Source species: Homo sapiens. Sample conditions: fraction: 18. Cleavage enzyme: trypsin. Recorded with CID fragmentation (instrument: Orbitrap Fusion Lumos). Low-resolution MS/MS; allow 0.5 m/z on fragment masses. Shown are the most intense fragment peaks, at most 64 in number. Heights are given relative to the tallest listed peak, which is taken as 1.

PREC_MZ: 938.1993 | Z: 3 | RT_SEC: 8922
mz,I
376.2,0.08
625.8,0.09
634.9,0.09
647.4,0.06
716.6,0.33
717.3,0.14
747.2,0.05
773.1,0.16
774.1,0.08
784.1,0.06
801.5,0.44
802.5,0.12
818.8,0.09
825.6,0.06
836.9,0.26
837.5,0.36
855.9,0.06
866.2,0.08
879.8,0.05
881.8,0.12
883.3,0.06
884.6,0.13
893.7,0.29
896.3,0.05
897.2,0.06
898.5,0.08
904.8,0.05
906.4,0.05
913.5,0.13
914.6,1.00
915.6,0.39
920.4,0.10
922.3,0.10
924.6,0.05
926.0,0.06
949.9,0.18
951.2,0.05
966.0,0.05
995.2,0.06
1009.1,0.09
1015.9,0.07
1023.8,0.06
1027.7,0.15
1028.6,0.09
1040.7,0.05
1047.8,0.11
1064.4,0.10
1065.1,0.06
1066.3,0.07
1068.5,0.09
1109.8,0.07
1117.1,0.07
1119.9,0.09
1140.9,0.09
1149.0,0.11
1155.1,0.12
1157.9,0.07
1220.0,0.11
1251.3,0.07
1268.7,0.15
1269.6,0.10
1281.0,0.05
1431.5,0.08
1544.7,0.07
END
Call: [TMT6plex]-VLGGDGPDQSIYIGAIIPLGAAEK[TMT6plex], 0.90
Modifications: a TMT 6/10/11-plex tag on the N-terminus and a TMT 6/10/11-plex tag on K24 | Chemical formula: C122[13C]8H212N28[15N]2O38 | Intensity explained: 53% | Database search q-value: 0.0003 | Order taken from the database: V1-G3, G4-P7, D8-Q9, S10-Y12, I13-G14, P18-G20
Peak assignments: [(376.2, "y1"), (647.4, "y4"), (914.6, "y7"), (1027.7, "y8"), (1140.9, "y9"), (1157.9, "y21^2+"), (825.6, "b7"), (1068.5, "b9"), (716.6, "b12^2+"), (801.5, "b14^2+"), (836.9, "b15^2+"), (893.7, "b16^2+"), (949.9, "b17^2+"), (1155.1, "b22^2+"), (884.6, "b16-18^2+"), (634.9, "y11^2+ or b11^2+"), (773.1, "b13^2+ or y13^2+"), (1268.7, "b11 or y11"), (915.6, "y7 M+1"), (1028.6, "y8 M+1")]